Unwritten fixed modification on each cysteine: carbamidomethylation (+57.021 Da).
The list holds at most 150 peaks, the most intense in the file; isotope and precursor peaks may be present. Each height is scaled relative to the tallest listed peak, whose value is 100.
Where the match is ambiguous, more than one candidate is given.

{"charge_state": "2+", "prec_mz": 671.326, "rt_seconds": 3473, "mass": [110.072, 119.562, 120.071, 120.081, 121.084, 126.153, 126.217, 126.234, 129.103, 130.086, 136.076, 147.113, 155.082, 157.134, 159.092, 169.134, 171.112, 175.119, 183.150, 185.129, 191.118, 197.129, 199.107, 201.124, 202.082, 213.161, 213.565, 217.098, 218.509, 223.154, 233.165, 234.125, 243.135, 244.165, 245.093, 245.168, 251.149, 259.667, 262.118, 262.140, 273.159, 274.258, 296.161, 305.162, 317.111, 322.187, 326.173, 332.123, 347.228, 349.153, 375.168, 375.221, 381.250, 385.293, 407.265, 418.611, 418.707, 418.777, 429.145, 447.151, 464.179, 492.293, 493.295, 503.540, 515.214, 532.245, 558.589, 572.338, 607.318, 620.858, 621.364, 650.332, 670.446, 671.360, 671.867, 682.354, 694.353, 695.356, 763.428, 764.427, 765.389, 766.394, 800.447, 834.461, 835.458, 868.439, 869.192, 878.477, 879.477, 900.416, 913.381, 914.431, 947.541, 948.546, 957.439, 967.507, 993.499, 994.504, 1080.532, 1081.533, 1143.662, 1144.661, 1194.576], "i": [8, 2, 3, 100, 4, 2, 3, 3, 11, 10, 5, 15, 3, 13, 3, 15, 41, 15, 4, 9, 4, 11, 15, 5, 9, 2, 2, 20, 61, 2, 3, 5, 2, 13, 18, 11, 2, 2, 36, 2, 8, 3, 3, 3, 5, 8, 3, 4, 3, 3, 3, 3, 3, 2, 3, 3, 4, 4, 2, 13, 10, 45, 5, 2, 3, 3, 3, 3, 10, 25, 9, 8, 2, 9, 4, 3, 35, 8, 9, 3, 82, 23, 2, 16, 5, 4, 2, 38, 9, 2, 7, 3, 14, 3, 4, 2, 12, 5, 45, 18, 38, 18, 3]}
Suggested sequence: FNSDIASDGIFR (very strong)
Modified residues: none
Molecular formula: C59H88N16O20
Calculated monoisotopic mass: 1340.6361 Da
Intensity explained: 56%
Bonds covered: 10 of 11
Protein's organism: Drosophila melanogaster
Neutral mass: 1340.637 Da
Ions assigned: 120.081 (immonium F), 121.084 (immonium F isotope), 157.134 (int IA-CO), 171.112 (int GI), 175.119 (y1), 185.129 (int IA), 202.082 (int NS), 234.125 (a2), 245.093 (b2-NH3), 262.118 (b2), 305.162 (y2-NH3), 317.111 (int NSD), 322.187 (y2), 332.123 (b3-NH3), 349.153 (b3), 447.151 (b4-NH3), 464.179 (b4), 492.293 (y4), 493.295 (y4 isotope), 607.318 (y5), 694.353 (y6), 695.356 (y6 isotope), 765.389 (y7), 766.394 (y7 isotope), 878.477 (y8), 879.477 (y8 isotope), 993.499 (y9), 994.504 (y9 isotope), 1080.532 (y10), 1081.533 (y10 isotope), 1194.576 (y11)

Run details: Organism(s): Drosophila melanogaster. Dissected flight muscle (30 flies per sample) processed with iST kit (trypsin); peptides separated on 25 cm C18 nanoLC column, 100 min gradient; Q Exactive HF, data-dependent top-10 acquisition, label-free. Sample details: material: flight muscle. The digestion used trypsin. Mass spectrometer Q Exactive HF, fragmentation HCD.